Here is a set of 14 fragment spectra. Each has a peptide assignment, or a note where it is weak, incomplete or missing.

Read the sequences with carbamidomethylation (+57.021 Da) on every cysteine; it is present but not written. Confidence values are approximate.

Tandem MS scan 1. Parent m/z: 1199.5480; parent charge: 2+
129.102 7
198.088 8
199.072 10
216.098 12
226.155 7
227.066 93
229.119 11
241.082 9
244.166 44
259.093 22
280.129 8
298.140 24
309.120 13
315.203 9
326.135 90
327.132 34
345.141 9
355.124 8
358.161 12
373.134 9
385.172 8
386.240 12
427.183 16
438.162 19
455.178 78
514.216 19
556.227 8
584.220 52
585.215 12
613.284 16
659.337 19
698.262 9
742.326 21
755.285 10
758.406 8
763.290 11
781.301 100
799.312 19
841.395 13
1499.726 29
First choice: no reliable match

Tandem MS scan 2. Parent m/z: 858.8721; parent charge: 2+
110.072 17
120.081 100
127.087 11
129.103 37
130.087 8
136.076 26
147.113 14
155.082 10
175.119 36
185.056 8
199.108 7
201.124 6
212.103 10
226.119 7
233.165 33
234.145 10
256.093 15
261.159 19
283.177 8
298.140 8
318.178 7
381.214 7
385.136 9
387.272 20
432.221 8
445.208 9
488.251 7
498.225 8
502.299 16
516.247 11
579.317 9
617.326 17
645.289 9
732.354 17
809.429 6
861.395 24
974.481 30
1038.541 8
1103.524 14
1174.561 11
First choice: unknown

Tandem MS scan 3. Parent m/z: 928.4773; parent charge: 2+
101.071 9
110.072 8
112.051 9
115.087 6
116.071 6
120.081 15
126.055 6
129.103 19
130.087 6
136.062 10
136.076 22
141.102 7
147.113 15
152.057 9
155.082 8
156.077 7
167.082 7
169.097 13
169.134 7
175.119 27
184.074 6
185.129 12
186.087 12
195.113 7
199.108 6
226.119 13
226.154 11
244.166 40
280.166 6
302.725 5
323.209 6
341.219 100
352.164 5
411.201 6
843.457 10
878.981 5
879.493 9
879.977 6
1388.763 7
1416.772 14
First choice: unknown

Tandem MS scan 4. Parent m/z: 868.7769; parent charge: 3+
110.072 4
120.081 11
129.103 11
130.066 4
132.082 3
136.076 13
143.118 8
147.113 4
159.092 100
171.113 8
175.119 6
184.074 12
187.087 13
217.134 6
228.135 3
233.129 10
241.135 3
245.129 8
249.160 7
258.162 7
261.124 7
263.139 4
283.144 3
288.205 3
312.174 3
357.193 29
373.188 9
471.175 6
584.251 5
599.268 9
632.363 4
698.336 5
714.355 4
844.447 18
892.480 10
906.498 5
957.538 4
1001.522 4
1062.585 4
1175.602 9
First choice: unassigned

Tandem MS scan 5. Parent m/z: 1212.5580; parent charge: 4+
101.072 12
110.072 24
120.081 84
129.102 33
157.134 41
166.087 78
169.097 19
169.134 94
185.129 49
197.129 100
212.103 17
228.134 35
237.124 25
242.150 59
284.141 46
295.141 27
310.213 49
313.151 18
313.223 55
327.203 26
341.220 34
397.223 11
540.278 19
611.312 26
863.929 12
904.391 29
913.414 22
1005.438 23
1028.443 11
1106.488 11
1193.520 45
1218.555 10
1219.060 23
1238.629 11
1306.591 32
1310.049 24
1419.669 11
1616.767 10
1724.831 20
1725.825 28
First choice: none found

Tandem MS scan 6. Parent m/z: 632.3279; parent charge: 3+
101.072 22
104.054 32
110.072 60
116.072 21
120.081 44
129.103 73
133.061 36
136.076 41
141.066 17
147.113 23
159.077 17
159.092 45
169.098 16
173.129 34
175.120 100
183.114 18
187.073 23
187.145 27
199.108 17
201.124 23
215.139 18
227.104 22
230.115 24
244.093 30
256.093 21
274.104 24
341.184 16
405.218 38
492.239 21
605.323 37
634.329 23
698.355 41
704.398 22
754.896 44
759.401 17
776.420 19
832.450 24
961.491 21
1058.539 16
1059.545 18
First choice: ADSLIQEVYYRPAVDR (confidence 90%)
Modifications: none; Calculated mass: 1893.9585 Da; Protein: GPI transamidase component GPI16 (gpit-1, Q7S616); Location: 456-471
Fragment annotation: 101.072 is Q immonium, 136.076 is Y immonium, 159.077 is a2, 175.120 is y1, 187.073 is b2, 256.093 is b3-H2O, 274.104 is b3, 634.329 is y10²⁺, 698.355 is y11²⁺, 754.896 is y12²⁺

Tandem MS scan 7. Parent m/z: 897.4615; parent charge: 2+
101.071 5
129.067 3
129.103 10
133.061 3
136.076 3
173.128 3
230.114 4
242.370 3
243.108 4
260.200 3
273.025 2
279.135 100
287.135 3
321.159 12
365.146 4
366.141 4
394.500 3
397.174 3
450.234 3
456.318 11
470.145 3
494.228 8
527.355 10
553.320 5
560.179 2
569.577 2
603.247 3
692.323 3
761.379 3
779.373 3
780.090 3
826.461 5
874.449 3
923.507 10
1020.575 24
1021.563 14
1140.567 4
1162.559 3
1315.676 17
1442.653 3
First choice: GGQGTQASSPPPSDAPVIK (confidence 90%)
Modifications: none; Calculated mass: 1792.8955 Da; Protein: AMP-activated protein kinase glycogen-binding domain-containing protein (NCU06247, Q7SBR0); Location: 1271-1289
Fragment annotation: 101.071 is Q immonium, 129.103 is y1-H2O, 243.108 is b3, 260.200 is y2, 287.135 is int. QGT, 397.174 is int. PPSD, 456.318 is y4, 494.228 is int. PPPSD, 527.355 is y5, 826.461 is y8, 923.507 is y9, 1020.575 is y10

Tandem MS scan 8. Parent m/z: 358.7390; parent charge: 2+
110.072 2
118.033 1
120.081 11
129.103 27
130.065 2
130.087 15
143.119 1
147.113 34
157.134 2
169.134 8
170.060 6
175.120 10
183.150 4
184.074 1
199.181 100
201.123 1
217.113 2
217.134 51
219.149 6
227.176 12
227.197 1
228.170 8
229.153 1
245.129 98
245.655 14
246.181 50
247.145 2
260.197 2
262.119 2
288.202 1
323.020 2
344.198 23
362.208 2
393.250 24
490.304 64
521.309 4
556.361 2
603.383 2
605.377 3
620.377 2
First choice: no peptide assigned

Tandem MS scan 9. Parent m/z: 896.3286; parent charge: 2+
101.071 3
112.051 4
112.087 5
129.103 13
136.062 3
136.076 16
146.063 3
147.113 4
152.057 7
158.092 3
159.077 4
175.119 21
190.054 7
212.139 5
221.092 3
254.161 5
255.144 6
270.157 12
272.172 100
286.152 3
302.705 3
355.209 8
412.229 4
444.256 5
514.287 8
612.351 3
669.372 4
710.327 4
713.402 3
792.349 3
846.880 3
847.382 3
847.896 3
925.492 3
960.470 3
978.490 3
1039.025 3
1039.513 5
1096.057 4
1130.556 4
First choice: KDPPQTT(ph)EDENDS(ph)R (confidence 20%) / KDPPQT(ph)TEDENDS(ph)R (confidence 15%)
The peaks do not settle the modification site.
Fragment annotation, assuming the first: 101.071 is Q immonium, 112.087 is R-NH3 immonium, 158.092 is y1-NH3, 175.119 is y1

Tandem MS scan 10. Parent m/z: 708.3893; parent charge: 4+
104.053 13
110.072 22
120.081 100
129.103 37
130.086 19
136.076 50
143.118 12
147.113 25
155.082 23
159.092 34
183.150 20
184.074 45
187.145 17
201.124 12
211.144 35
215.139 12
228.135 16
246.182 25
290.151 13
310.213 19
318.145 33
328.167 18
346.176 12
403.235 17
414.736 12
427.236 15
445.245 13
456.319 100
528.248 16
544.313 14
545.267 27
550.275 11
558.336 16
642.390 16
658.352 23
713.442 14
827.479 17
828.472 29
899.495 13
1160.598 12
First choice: not identified

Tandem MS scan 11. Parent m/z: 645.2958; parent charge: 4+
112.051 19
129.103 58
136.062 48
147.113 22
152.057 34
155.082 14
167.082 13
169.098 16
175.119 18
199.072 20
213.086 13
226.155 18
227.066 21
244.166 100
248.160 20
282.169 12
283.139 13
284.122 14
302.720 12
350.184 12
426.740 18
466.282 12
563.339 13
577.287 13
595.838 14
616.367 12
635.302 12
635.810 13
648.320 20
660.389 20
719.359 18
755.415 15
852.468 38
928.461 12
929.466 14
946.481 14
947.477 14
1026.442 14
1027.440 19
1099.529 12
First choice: no reliable match

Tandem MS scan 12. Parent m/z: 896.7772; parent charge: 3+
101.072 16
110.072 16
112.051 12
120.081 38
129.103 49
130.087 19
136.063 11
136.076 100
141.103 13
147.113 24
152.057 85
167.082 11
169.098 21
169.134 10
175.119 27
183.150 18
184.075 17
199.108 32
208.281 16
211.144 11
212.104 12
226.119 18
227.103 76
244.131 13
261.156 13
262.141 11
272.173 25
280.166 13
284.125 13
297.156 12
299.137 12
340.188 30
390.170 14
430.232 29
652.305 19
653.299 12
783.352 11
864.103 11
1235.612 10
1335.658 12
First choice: unknown

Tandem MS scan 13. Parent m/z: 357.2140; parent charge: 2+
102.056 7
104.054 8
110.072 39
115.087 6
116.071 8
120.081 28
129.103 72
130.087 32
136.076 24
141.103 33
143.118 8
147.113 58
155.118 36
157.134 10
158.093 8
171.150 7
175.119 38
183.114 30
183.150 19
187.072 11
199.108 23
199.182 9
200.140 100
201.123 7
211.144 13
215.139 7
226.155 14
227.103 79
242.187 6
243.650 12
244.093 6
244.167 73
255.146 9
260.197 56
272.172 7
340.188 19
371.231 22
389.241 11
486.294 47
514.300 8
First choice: unidentified

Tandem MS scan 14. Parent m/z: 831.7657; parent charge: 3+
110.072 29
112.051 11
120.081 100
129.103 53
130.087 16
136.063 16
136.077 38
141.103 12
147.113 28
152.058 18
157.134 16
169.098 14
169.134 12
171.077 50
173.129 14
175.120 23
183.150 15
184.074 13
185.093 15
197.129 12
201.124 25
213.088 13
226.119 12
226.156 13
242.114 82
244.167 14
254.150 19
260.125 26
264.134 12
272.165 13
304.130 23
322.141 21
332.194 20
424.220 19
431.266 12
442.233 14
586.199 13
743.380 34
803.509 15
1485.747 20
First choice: no confident match

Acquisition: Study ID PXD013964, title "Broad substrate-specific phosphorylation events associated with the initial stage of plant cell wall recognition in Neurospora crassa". Source organism: Neurospora crassa. Proteins were proteolysed with trypsin. Source instrument: Q Exactive.